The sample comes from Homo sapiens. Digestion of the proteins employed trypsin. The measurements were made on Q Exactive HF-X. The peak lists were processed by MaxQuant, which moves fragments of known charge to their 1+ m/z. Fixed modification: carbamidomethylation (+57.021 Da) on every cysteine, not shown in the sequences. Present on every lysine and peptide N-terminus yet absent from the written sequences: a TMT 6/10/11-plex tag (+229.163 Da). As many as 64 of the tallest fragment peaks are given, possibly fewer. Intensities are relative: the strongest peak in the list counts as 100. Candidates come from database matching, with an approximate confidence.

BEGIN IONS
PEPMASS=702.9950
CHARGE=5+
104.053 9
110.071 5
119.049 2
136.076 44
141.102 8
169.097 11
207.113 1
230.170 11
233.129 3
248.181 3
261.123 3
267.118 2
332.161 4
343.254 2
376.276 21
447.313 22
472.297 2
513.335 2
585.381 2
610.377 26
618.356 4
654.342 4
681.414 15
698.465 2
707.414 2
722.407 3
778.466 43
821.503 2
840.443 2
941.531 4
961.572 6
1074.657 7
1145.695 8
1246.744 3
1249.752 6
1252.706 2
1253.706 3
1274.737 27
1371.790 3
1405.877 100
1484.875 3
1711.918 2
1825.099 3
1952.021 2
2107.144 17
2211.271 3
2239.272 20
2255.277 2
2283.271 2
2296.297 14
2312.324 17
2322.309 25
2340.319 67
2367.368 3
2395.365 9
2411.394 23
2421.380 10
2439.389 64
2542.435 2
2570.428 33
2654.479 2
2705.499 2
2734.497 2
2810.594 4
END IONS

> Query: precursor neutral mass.
3509.939 Da, where the mass equals 5 times (m/z − 1.00728).

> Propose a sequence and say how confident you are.
1. SGKTELAEPIAIRPTSETVMYPAYAK 99%

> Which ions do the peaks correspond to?
- M immonium, 104.053
- Y immonium, 136.076
- int. PA-CO, 141.102
- int. PA, 169.097
- tag ion, 230.170
- int. YP-CO, 233.129
- int. YP, 261.123
- int. YPA, 332.161
- y1, 376.276
- y2, 447.313
- y3, 610.377
- y4, 681.414
- y5, 778.466
- y6, 941.531
- b5, 961.572
- b6, 1074.657
- b7, 1145.695
- a8, 1246.744
- b8, 1274.737
- b9, 1371.790
- b10, 1484.875
- b13, 1825.099
- a17, 2211.271
- b17, 2239.272
- a18, 2312.324
- b18-H2O, 2322.309
- b18, 2340.319
- a19, 2411.394
- b19-H2O, 2421.380
- b19, 2439.389
- a20, 2542.435
- b20, 2570.428

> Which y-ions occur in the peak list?
y1, y2, y3, y4, y5 and y6.

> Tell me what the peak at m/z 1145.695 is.
The identity of the m/z 1145.695 peak is b7: the first 7 residues (SGKTELA), charge 1+.

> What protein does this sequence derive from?
Bifunctional glutamate/proline--tRNA ligase (EPRS1, P07814), residues 1107 to 1132.

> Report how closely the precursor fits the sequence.
The error is -0.7 ppm, given a calculated m/z of 702.9955.